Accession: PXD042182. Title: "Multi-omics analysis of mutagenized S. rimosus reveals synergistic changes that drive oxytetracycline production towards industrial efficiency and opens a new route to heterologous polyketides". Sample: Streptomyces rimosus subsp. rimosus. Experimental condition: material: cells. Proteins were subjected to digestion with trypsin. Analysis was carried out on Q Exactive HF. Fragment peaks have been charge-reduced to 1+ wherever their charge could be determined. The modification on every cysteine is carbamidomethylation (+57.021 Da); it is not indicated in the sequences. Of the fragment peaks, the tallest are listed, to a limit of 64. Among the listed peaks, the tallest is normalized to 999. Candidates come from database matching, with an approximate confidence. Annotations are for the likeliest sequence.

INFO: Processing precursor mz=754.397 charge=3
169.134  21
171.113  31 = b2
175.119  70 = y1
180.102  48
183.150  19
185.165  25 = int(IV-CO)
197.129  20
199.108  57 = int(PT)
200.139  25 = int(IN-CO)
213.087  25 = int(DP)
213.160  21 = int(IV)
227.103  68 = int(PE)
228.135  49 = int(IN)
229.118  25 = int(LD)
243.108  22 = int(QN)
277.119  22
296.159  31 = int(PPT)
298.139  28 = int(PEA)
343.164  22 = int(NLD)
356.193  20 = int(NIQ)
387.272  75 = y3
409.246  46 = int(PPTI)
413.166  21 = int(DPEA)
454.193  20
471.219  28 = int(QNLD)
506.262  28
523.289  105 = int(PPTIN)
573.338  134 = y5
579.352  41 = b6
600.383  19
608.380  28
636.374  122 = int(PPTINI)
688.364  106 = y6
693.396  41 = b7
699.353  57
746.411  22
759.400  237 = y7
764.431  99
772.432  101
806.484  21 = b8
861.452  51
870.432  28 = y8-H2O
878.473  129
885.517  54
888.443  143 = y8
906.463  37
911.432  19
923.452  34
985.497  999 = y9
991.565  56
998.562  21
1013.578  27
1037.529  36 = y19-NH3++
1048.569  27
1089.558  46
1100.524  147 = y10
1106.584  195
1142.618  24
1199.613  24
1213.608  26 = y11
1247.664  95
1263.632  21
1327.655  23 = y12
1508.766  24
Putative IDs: {"VAPPTINIQNLDPEADADIVR": 0.99}
Intensity explained: 68%
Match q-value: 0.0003
Observed mass: 2260.169 Da
Stretches of unproven order: V1-A2, P3-I6, A17-D18, I19-V20